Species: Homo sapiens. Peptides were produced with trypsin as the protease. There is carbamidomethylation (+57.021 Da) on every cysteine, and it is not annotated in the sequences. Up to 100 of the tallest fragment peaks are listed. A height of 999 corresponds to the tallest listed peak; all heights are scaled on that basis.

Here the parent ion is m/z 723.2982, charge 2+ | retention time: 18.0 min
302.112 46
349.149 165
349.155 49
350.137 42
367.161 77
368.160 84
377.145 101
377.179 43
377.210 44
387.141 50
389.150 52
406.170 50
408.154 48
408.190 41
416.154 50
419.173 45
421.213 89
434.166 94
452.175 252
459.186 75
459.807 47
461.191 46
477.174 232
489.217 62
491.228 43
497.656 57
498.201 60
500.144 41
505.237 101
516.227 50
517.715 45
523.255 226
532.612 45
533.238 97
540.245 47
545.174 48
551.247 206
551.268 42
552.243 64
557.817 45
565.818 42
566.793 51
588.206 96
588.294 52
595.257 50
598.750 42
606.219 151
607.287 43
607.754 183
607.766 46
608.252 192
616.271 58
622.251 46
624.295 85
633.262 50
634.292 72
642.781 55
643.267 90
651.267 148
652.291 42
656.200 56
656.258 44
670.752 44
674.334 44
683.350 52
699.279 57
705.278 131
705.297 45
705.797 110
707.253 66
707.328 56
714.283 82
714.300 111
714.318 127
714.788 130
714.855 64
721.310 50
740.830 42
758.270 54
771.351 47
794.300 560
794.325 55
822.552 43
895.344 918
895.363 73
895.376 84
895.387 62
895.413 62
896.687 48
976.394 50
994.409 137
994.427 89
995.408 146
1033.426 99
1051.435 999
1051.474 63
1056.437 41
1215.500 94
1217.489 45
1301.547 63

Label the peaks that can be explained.
477.17 (y3); 606.22 (y4); 707.25 (y5); 794.30 (y6); 895.34 (y7); 994.41 (y8); 1051.44 (y9); 607.75 (y10²⁺); 1301.55 (y11); 651.27 (y11²⁺); 452.18 (b5); 551.25 (b6); 652.29 (b7); 1056.44 (b11); 588.21 (y4-H2O); 976.39 (y8-H2O); 1033.43 (y9-H2O); 517.72 (y9-NH3²⁺); 598.75 (y10-H2O²⁺); 377.15 (b4-H2O); 434.17 (b5-H2O); 533.24 (b6-H2O); 634.29 (b7-H2O); 721.31 (b8-H2O); 523.26 (a6); 624.30 (a7); 714.28 (p-H2O²⁺); 714.79 (p-NH3²⁺); 608.25 (y10²⁺ 13C); 995.41 (y8 13C)

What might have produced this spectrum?
GSSYGVTSTESY[Phospho]K
Confidence: near certain
Lower-ranked matches: none

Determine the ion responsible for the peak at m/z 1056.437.
The peak at m/z 1056.437 is b11: the first 11 residues (GSSYGVTSTES), charge 1+.

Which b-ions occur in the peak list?
b5, b6, b7 and b11.